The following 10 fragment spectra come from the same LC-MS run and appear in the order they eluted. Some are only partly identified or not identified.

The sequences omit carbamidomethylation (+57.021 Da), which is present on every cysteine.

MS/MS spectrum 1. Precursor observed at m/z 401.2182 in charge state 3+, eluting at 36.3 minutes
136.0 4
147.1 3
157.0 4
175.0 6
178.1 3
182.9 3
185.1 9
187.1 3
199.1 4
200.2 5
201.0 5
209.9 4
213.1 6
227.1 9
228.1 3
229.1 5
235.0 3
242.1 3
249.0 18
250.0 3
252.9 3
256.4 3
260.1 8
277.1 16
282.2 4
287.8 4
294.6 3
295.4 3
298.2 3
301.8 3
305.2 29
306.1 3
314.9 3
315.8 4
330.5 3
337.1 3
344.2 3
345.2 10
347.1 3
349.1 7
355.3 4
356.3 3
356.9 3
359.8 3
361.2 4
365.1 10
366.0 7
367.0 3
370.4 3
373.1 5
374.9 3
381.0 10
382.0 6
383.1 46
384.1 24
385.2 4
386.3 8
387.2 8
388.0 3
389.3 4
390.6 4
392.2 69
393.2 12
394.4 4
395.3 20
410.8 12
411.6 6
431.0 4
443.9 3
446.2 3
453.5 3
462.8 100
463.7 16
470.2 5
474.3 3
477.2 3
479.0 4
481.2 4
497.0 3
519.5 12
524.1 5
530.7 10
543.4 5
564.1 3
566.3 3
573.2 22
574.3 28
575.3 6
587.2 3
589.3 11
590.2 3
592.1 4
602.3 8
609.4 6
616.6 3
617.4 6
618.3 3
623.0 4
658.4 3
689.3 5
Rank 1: YIDSIPISHR via the M+1 peak - 0.99
Identified fragments: y_5 at 609.4; y_5++ at 305.2; y_8++ at 462.8; y_9++ at 519.5; b_2 at 277.1; b_3 at 392.2; b_6 at 689.3; b_6++ at 345.2; b_5-H2O at 574.3; a_2 at 249.0; p-H2O+++ at 395.3; b_3 M+1 at 393.2; b_5-H2O M+1 at 575.3

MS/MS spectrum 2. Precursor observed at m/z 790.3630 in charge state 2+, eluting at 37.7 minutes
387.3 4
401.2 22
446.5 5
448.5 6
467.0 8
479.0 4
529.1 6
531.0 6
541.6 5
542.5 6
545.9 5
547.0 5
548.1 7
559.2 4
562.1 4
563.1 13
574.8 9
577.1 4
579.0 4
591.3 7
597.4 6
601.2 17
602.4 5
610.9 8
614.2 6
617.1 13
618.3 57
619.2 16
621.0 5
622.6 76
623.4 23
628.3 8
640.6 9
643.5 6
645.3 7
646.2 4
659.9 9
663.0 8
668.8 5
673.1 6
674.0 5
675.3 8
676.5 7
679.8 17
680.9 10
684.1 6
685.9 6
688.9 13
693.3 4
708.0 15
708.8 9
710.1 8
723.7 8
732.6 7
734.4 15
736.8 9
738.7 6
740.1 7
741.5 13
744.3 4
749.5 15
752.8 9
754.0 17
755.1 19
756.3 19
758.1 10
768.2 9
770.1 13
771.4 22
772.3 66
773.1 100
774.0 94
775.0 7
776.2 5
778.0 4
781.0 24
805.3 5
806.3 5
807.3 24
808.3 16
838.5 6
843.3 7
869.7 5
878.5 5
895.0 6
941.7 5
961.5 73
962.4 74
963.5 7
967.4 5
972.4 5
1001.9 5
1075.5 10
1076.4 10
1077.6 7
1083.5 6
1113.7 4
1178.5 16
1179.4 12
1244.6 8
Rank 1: GYDPANPGPPPDPER via the M+1 peak - 0.99
Identified fragments: y_3 at 401.2; y_7 at 807.3; y_9 at 961.5; y_10 at 1075.5; y_12++ at 622.6; y_13++ at 679.8; b_6 at 618.3; b_8 at 772.3; b_12 at 1178.5; y_6-NH3 at 693.3; b_6-NH3 at 601.2; a_8 at 744.3; p-H2O++ at 781.0; b_6-NH3 M+1 at 602.4; b_6 M+1 at 619.2; y_7 M+1 at 808.3; b_12 M+1 at 1179.4

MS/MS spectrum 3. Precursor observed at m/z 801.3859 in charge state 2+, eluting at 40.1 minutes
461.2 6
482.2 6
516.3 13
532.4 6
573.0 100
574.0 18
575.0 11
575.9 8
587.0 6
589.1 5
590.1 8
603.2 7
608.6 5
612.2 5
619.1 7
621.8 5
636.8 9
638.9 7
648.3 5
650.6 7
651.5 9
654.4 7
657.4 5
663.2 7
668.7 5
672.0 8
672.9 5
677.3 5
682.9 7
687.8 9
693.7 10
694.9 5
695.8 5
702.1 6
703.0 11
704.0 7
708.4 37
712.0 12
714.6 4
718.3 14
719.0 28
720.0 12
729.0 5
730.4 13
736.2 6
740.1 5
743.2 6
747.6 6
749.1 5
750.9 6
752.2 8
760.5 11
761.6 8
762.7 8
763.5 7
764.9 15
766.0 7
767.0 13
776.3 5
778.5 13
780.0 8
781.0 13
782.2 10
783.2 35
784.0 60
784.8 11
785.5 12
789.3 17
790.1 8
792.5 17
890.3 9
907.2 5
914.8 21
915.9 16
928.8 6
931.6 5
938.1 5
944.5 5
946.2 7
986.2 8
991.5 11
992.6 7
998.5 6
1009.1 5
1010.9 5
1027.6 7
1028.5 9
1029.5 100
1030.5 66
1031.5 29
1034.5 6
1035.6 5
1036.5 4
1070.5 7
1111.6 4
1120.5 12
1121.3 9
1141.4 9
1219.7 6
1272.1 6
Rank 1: ADPVVETTADAAAGDAK - 0.90
Identified fragments: y_5 at 461.2; y_6 at 532.4; y_7 at 603.2; y_8 at 718.3; y_9 at 789.3; y_10 at 890.3; y_11 at 991.5; y_12 at 1120.5; y_15++ at 708.4; b_5 at 482.2; b_11 at 1070.5; b_12 at 1141.4; p-H2O++ at 792.5; y_9 M+1 at 790.1; y_11 M+1 at 992.6; y_12 M+1 at 1121.3

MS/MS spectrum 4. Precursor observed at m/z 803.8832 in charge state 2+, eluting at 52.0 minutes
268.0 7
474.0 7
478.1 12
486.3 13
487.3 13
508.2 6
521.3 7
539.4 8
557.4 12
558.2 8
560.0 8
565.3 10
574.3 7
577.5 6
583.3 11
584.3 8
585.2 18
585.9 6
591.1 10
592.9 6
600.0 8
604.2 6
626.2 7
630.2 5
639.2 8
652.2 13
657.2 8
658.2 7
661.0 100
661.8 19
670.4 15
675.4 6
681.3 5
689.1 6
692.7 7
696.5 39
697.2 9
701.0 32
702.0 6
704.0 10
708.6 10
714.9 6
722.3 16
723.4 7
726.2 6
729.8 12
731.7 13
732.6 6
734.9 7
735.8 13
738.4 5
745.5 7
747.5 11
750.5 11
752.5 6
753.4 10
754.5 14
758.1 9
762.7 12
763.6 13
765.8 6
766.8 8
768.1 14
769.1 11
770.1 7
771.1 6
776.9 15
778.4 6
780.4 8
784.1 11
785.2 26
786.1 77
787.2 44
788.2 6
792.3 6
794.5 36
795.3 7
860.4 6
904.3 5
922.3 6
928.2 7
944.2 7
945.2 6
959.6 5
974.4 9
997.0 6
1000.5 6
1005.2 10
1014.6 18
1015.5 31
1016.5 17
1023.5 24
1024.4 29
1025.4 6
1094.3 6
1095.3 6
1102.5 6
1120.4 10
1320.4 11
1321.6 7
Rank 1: ITAPEAPYDDNIMR via the M+1 peak - 0.35; else ITAPEAPYDDNLMR via the M+1 peak - 0.15; else another sequence or form - 0.50
Identified fragments, taking the likeliest candidate: y_8 at 1023.5; y_11 at 1320.4; y_11++ at 661.0; y_12++ at 696.5; b_6 at 583.3; b_3-H2O at 268.0; b_6-H2O at 565.3; p-H2O++ at 794.5; y_11 M+1 at 1321.6

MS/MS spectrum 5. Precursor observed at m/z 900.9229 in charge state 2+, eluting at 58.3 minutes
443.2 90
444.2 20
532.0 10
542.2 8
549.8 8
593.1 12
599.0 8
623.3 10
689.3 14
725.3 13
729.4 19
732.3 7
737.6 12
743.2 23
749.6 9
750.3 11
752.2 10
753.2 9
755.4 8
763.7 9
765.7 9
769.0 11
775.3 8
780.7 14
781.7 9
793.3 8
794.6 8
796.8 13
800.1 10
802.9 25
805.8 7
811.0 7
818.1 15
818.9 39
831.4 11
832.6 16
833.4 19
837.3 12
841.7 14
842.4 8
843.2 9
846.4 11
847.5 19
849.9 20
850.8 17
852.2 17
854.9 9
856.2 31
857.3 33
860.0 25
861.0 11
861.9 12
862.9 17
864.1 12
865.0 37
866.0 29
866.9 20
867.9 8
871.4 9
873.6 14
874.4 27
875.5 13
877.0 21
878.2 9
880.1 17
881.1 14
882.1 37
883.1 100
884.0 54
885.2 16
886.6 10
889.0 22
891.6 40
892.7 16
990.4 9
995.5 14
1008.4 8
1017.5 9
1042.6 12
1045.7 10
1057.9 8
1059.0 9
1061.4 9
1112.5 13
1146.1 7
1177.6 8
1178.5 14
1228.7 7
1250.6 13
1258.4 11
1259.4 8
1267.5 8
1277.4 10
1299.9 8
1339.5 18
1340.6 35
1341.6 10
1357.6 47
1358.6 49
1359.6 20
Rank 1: TVDSGYGLCSAFVPGNR via the M+1 peak - 0.99
Identified fragments: y_4 at 443.2; y_5 at 542.2; y_6 at 689.3; y_8 at 847.5; y_11 at 1177.6; y_12 at 1340.6; b_6 at 623.3; b_8 at 793.3; b_12 at 1258.4; b_13 at 1357.6; b_8-H2O at 775.3; b_13-H2O at 1339.5; p-H2O++ at 891.6; y_4 M+1 at 444.2; b_12 M+1 at 1259.4; y_12 M+1 at 1341.6; b_13 M+1 at 1358.6

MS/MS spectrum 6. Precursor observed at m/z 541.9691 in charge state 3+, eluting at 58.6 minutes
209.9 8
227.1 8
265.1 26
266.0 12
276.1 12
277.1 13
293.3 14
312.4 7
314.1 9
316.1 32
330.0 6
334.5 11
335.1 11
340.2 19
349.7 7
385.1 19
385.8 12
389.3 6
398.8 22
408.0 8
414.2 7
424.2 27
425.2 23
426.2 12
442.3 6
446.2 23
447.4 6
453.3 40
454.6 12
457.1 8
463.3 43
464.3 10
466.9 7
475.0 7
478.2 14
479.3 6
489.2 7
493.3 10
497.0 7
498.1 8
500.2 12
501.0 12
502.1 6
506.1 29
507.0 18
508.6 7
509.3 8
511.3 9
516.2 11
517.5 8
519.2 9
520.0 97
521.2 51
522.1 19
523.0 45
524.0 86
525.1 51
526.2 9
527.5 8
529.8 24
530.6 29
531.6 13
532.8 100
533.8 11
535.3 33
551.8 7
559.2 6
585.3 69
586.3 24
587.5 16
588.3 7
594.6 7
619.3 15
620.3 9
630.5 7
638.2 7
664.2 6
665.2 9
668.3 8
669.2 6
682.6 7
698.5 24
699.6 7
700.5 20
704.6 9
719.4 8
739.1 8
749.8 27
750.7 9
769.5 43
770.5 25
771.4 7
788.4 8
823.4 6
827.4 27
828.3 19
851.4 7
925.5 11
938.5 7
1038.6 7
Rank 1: HLAAQFQEIPLDLK via the M+1 peak - 0.99
Identified fragments: y_5 at 585.3; y_5++ at 293.3; y_6 at 698.5; y_6++ at 349.7; y_7 at 827.4; y_7++ at 414.2; y_8++ at 478.2; y_9++ at 551.8; b_5 at 521.2; b_6 at 668.3; b_7++ at 398.8; b_8 at 925.5; b_8++ at 463.3; b_9 at 1038.6; b_9++ at 520.0; b_12++ at 682.6; b_13++ at 739.1; b_5 M+1 at 522.1; y_5 M+1 at 586.3; y_6 M+1 at 699.6

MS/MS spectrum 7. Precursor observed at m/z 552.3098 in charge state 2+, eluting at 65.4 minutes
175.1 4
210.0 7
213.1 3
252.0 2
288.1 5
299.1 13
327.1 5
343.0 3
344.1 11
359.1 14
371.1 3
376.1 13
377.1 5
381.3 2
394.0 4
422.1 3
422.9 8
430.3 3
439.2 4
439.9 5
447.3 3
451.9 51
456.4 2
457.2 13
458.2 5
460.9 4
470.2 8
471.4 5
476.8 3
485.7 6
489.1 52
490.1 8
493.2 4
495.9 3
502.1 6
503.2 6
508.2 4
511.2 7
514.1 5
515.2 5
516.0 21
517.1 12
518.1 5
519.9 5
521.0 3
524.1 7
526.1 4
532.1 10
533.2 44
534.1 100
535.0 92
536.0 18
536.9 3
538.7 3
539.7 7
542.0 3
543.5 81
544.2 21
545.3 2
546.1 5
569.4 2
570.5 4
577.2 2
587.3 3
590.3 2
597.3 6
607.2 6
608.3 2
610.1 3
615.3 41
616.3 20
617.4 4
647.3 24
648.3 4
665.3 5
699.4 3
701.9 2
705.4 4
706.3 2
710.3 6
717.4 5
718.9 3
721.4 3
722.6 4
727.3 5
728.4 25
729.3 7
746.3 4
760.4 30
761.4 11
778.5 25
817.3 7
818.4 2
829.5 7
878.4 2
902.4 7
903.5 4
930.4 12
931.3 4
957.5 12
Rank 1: IVMIGTLTGAQ - 0.99
Identified fragments: y_4 at 376.1; y_5 at 489.1; y_6 at 590.3; y_7 at 647.3; y_8 at 760.4; b_2 at 213.1; b_3 at 344.1; b_4 at 457.2; b_6 at 615.3; b_7 at 728.4; b_8 at 829.5; b_10 at 957.5; y_4-NH3 at 359.1; b_4-H2O at 439.2; b_6-H2O at 597.3; b_7-H2O at 710.3; p-H2O++ at 543.5; p-NH3++ at 544.2; y_4 M+1 at 377.1; b_4 M+1 at 458.2; y_5 M+1 at 490.1; b_6 M+1 at 616.3; y_7 M+1 at 648.3; b_7 M+1 at 729.3; y_8 M+1 at 761.4

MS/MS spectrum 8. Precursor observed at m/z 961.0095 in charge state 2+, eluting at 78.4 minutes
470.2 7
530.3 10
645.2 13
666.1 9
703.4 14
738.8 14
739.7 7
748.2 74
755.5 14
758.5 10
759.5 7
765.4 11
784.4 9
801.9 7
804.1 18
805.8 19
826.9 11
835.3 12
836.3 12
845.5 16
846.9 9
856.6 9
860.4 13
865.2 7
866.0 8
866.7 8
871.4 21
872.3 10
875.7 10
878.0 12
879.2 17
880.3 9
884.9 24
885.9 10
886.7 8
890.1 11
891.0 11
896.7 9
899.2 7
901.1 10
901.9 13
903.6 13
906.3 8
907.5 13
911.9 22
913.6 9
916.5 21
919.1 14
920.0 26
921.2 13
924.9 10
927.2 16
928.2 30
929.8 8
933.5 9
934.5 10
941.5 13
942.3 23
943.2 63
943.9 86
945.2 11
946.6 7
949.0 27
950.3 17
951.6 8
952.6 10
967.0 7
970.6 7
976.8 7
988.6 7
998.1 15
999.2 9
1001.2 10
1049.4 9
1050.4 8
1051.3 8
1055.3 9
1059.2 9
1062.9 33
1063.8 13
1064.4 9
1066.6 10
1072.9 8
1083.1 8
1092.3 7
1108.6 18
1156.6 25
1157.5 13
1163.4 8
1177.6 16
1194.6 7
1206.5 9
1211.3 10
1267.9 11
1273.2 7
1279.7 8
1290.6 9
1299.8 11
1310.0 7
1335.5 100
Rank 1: FYDPQLGEVLIDGVNIK via the M+1 peak - 0.95
Identified fragments: y_5 at 530.3; y_6 at 645.2; y_7 at 758.5; y_8 at 871.4; y_9 at 970.6; y_11 at 1156.6; y_14++ at 748.2; b_8 at 950.3; b_9 at 1049.4; p-H2O++ at 951.6; y_8 M+1 at 872.3; y_11 M+1 at 1157.5

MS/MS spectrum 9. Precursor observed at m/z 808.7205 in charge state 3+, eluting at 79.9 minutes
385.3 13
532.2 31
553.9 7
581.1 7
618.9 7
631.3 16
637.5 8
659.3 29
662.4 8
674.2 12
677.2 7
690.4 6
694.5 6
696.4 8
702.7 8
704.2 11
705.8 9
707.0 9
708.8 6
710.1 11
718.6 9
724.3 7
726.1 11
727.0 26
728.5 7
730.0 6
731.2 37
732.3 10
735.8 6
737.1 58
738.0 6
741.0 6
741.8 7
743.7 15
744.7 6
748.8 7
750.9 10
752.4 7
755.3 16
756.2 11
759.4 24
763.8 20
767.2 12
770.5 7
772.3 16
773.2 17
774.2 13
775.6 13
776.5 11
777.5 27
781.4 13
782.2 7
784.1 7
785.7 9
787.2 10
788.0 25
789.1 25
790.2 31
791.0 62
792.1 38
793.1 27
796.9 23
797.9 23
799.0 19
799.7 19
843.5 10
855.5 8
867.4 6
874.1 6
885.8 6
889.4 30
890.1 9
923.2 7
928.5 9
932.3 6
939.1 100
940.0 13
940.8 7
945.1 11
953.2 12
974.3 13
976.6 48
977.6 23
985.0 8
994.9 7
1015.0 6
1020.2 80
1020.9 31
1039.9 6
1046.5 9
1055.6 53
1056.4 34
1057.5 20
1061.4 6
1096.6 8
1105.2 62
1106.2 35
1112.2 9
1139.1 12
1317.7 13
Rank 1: DVVASPFEDLHGVTLFDESM(ox)AK via the M+1 peak - 0.99
Identified fragments: y_5 at 581.1; y_6 at 696.4; y_7 at 843.5; y_14++ at 790.2; y_17++ at 976.6; y_18++ at 1020.2; y_19++ at 1055.6; y_19+++ at 704.2; y_20++ at 1105.2; y_20+++ at 737.1; b_4 at 385.3; b_15++ at 791.0; b_21++ at 1139.1

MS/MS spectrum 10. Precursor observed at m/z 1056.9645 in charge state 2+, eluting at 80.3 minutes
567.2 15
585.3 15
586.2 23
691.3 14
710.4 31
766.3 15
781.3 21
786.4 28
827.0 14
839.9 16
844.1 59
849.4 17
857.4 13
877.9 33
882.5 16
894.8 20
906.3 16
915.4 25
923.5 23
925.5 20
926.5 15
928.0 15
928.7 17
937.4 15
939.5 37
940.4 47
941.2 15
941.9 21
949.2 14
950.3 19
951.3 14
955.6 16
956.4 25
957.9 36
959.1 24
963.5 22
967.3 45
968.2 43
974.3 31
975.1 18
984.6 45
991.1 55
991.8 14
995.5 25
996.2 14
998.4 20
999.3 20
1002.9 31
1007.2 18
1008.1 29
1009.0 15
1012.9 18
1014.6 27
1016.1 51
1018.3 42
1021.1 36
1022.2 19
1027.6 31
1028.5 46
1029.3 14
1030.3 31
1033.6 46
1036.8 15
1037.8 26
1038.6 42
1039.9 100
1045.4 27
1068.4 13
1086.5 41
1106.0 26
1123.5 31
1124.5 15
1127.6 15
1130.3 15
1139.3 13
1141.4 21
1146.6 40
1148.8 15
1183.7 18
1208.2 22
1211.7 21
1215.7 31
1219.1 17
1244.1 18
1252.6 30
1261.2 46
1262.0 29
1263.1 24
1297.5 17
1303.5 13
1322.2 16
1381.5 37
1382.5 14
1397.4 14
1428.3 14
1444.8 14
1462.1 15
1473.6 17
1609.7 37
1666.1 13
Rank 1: FNLEDIEEGVEGAGFDDEK - 0.80; else another sequence or form - 0.20
Identified fragments: y_6 at 710.4; y_7 at 781.3; y_9 at 967.3; y_11 at 1123.5; y_12 at 1252.6; y_13 at 1381.5; y_13++ at 691.3; y_15 at 1609.7; b_10 at 1146.6; y_11 M+1 at 1124.5; y_13 M+1 at 1382.5

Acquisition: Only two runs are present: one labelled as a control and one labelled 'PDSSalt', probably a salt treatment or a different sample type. For digestion, trypsin was used. Which fragmentation method? CID. The fragment scans are low resolution (about ±0.5 m/z).